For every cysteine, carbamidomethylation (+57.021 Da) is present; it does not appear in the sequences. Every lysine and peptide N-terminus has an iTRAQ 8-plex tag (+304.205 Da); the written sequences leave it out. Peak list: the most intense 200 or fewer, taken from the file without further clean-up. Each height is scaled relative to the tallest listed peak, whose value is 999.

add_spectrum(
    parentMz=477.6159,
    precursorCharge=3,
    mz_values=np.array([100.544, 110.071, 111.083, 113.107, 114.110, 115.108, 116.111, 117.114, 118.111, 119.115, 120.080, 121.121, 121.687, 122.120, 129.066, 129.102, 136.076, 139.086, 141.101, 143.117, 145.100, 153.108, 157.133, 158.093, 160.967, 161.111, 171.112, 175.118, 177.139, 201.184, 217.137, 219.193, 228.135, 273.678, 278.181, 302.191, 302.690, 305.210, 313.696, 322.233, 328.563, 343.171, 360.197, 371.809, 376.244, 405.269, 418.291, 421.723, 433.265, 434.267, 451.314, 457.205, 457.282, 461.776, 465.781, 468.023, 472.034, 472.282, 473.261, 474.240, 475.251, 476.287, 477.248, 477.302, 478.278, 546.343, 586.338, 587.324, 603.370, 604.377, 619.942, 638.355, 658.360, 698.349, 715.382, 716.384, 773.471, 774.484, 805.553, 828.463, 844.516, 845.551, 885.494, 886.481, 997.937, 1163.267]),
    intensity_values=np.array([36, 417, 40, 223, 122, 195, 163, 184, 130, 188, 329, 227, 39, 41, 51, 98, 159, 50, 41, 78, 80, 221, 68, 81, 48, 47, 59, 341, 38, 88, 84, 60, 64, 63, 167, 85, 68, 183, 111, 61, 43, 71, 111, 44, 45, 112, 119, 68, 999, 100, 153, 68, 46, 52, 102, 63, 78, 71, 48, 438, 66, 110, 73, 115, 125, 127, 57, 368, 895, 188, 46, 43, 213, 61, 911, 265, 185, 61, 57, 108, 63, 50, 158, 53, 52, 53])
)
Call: QLGLGALNNAR
Confidence: near certain, 99%
Modified residues: only the fixed ones
Molecular formula: C54[13C]7H107N20[15N]O18
Calculated mass: 1429.8308 Da
Precursor mass error: -3.5 ppm
Intensity explained: 63%
Order not shown by the fragments: N9-A10
Fragment matches:
| m/z | ion |
|---|---|
| 175.118 | y(1) |
| 360.197 | y(3) |
| 474.240 | y(4) |
| 587.324 | y(5) |
| 658.360 | y(6) |
| 715.382 | y(7) |
| 828.463 | y(8) |
| 885.494 | y(9) |
| 433.265 | b(1) |
| 603.370 | b(3) |
| 773.471 | b(5) |
| 844.516 | b(6) |
| 158.093 | y(1)-NH3 |
| 343.171 | y(3)-NH3 |
| 698.349 | y(7)-NH3 |
| 405.269 | a(1) |
| 129.066 | internal GA |
| 143.117 | internal LG-CO |
| 171.112 | internal LG |
| 228.135 | internal LN |
| 305.210 | tag ion |
| 113.107 | reporter ion |
| 114.110 | reporter ion |
| 115.108 | reporter ion |
| 116.111 | reporter ion |
| 117.114 | reporter ion |
| 118.111 | reporter ion |
| 119.115 | reporter ion |
| 121.121 | reporter ion |
| 434.267 | b(1) iso1 |
| 475.251 | y(4) iso1 |
| 604.377 | b(3) iso1 |
| 716.384 | y(7) iso1 |
| 774.484 | b(5) iso1 |

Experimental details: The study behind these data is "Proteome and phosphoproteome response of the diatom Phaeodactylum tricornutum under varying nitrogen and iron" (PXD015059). Origin (species): Phaeodactylum tricornutum. The sample: material: cells; fraction: fraction 2. The spectra were recorded on LTQ Orbitrap Velos.